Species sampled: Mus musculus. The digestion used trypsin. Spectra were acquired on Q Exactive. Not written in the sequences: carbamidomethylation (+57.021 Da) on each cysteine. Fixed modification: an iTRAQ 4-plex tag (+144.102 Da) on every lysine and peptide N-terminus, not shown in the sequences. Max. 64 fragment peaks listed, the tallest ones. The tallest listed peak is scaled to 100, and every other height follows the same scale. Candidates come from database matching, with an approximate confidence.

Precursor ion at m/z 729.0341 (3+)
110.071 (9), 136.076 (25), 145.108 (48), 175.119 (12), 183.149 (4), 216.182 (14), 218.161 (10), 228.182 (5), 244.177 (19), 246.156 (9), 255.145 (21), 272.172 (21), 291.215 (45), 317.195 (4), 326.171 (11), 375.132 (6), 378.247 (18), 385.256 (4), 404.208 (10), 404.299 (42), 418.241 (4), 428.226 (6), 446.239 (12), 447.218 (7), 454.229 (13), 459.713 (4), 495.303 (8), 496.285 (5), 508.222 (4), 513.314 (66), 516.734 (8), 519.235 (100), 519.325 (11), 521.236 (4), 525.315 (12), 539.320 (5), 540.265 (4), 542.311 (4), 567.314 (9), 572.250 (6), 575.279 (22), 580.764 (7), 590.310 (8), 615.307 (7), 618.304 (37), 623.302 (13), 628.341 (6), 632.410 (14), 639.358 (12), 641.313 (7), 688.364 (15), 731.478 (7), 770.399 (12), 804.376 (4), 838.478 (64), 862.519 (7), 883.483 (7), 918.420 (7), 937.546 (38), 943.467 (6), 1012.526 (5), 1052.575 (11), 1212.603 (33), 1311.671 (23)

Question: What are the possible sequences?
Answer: HNSGTYNNQYMVLDLK
Reliability: 99%
Other contenders: none close

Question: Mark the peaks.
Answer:
* 110.07 = imm H
* 136.08 = imm Y
* 145.11 = whole tag
* 291.22 = y1
* 404.30 = y2
* 459.71 = b7^2
* 508.22 = b8-NH3^2
* 516.73 = b8^2
* 519.33 = y3
* 540.27 = b4
* 572.25 = b9-NH3^2
* 580.76 = b9^2
* 623.30 = b5-H2O
* 632.41 = y4
* 641.31 = b5
* 731.48 = y5
* 804.38 = b6
* 862.52 = y6
* 918.42 = b7
* 943.47 = y15-H2O^2